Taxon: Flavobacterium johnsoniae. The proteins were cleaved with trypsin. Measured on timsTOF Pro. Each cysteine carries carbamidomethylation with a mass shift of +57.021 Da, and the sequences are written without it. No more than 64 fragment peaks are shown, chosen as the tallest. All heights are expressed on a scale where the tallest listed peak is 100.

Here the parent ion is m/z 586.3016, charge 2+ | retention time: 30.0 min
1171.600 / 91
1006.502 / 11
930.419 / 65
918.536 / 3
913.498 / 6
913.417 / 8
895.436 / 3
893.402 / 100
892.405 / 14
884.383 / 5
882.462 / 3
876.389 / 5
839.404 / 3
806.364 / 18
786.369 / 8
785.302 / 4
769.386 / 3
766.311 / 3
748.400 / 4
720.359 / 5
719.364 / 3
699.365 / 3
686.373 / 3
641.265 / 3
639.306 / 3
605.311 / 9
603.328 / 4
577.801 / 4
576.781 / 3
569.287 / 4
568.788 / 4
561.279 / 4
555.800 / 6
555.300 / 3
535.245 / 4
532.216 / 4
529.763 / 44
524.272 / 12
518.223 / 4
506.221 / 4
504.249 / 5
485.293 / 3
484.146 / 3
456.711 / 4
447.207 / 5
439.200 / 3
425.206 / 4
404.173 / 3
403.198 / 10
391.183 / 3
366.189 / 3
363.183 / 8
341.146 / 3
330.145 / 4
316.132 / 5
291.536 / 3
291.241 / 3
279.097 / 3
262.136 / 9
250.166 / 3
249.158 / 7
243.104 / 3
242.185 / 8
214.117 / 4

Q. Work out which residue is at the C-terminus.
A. Lysine [K].

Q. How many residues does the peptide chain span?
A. 10 residues long.

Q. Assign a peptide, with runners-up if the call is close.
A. LKGSFDVYDK
Confidence: high

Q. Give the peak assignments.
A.
- 242.185: b2
- 262.136: y2
- 425.206: y3
- 456.711: y8-H2O^2
- 504.249: b9-H2O^2
- 524.272: y4
- 529.763: y9^2
- 577.801: precursor-NH3^2
- 639.306: y5
- 786.369: y6
- 930.419: y8
- 1171.600: precursor

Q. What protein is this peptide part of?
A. SusC/RagA family TonB-linked outer membrane protein (BKM63_14645, A0A1J7BT21), residues 692 to 701 (shared; other genes: 1).

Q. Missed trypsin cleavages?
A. Uncut after K2; total 1.